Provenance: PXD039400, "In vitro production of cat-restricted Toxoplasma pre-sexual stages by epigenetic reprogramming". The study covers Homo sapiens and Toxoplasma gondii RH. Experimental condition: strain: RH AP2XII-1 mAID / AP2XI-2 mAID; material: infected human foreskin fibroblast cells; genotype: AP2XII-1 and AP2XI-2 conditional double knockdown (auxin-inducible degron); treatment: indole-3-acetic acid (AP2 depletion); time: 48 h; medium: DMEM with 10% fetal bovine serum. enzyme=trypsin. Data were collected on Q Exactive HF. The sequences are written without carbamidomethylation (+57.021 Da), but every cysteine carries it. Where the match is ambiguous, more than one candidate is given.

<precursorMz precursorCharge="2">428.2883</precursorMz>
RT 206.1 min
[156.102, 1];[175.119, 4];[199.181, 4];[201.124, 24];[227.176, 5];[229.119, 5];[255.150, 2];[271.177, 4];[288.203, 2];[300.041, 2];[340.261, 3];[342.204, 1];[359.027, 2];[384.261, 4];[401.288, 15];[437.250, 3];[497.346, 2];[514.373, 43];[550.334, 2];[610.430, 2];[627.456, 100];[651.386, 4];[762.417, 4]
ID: DILLLLR (prob. 0.80) / DLLLLLR (prob. 0.20)
The sequence fits with Ile and with Leu.
Annotation, assuming the first: 627.456 is y5 | 514.373 is y4 | 201.124 is a2 | 401.288 is y3 | 227.176 is int(IL) | 229.119 is b2 | 175.119 is y1 | 384.261 is y3-NH3 | 199.181 is int(IL-CO) | 271.177 is y2-NH3 | 340.261 is int(ILL) | 288.203 is y2 | 497.346 is y4-NH3 | 610.430 is y5-NH3 | 342.204 is b3